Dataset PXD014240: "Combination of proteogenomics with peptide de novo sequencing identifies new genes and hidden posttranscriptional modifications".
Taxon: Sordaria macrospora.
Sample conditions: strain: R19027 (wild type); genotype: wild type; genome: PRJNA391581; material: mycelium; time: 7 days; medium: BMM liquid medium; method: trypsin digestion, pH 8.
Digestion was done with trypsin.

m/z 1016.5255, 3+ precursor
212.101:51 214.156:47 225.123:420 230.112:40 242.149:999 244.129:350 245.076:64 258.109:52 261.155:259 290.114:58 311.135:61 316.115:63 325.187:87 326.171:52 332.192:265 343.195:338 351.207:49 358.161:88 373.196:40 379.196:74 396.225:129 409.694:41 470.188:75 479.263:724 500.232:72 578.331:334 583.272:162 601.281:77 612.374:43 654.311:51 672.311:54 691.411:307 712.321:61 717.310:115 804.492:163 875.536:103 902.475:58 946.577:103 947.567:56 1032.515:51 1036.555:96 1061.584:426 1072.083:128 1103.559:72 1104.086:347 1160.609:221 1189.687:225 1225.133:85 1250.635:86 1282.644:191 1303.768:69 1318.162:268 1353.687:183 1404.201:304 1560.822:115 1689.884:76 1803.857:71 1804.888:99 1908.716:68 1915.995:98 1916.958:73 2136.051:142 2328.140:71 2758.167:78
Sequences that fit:
#1 LQTAADELAAM(+15.99)LNEEELKDAALLVFANK: 99%
Molecular formula: C133H219N33O46S | Mass error: +0.5 ppm | Bond coverage: 15 of 27 | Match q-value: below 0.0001 | Protein match: ARL1 protein (SMACR_01943, A0A8S8ZLM4) | Precursor neutral mass: 3046.555 Da | Order taken from the database: L1-Q2, A4-L8, A9-L12, E14-L17, N27-K28
Annotation:
212.101	int. QT-H2O
214.156	a2
225.123	b2-NH3
230.112	int. QT
242.149	b2
244.129	y2-NH3
245.076	int. DE
258.109	int. AAD
261.155	y2
290.114	int. AAM(+15.99)
316.115	int. ADE
325.187	b3-H2O
326.171	b3-NH3
332.192	y3
343.195	b3
358.161	int. DEL
396.225	b4-H2O
479.263	y4
578.331	y5
583.272	b6-NH3
691.411	y6
712.321	b7-NH3
804.492	y7
875.536	y8
902.475	y16 2+
946.577	y9
1061.584	y10
1103.559	y20 2+
1189.687	y11
1689.884	y15